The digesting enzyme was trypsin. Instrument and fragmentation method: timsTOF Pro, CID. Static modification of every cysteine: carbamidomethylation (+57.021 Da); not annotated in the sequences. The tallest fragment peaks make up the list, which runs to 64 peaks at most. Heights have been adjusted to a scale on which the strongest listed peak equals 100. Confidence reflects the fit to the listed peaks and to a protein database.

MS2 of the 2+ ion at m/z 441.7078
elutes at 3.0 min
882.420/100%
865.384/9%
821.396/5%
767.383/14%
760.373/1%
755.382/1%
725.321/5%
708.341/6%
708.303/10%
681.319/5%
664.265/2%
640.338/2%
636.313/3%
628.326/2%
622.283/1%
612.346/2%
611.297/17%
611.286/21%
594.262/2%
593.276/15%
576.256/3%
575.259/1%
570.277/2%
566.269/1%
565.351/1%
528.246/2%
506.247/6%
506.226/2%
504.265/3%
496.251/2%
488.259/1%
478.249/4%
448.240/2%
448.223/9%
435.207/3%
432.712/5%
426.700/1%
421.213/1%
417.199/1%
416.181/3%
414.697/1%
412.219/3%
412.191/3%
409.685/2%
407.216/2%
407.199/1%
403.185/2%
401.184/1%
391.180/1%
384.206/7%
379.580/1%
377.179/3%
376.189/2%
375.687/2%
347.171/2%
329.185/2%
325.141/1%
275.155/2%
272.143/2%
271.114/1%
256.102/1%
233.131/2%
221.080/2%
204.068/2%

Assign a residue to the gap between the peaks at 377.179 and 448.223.
Spacing 71.044 -> alanine (A), residue mass 71.037.

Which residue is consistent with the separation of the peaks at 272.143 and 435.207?
The two peaks differ by 163.064; this matches tyrosine (Y), residue mass 163.063.

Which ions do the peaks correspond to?
377.179 is y3 +SDR, 448.223 is y4 +A, 611.286 is y5 +Y, 767.383 is y6 +R, 272.143 is b2 +DR, 435.207 is b3 +Y, 506.226 is b4 +A, 593.276 is b5 +S, 708.303 is b6 +D, 594.262 is y5-NH3, 375.687 is y6-NH3²⁺, 417.199 is b3-H2O, 575.259 is b5-H2O, 576.256 is b5-NH3, 407.199 is a3, 478.249 is a4, 432.712 is parent-H2O²⁺, 882.420 is parent

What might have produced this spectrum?
DRYASDR (0.99)

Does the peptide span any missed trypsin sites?
Missed cleavage count: 1; located after R2.

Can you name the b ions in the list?
b2, b3, b4, b5 and b6.

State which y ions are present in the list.
y3, y4, y5 and y6.

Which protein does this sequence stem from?
Glycine-rich RNA-binding protein RZ1C (RZ1C, Q8RWN5), residues 211 to 217; it is shared, with other genes numbering 2.